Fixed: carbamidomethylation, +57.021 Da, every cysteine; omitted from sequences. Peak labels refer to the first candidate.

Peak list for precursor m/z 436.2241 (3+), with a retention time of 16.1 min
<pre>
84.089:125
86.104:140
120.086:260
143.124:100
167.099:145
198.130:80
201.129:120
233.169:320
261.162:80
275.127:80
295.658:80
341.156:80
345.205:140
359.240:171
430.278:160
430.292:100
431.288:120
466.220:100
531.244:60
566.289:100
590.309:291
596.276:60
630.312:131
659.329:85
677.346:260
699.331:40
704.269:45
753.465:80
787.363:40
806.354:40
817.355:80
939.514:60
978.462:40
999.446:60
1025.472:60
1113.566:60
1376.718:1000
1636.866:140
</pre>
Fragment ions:
m/z 295.66: y5²⁺
m/z 359.24: y3
m/z 430.28: y4
m/z 531.24: b5
m/z 590.31: y5
m/z 630.31: b6
m/z 659.33: y6-H2O
m/z 677.35: y6
m/z 699.33: b7-H2O
m/z 978.46: y9
Peptide: LSQSDVSCAALR (prob. 99%)
Calculated monoisotopic mass: 1305.6347 Da; Explained intensity: 26%; Cleavages seen: 6 of 11; Source protein: 16 kDa calcium-binding protein (MS3_00003880, A0A095C5Z0); Protein's organism: Schistosoma haematobium; Stretches of unproven order: L1-Q3, S4-D5, A10-R12

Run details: Sample organism: Schistosoma haematobium. Adult/egg ES from 72 h serum-free Basch culture, tegument by freeze/thaw/vortex, SEA by urea/SDS lysis; OFFGEL fractionation (24 fractions) or in-solution trypsin digest; C18 nanoLC, TripleTOF 5600 DDA (IDA, top 20). The proteins underwent trypsin digestion. The instrument in this experiment was TripleTOF 5600.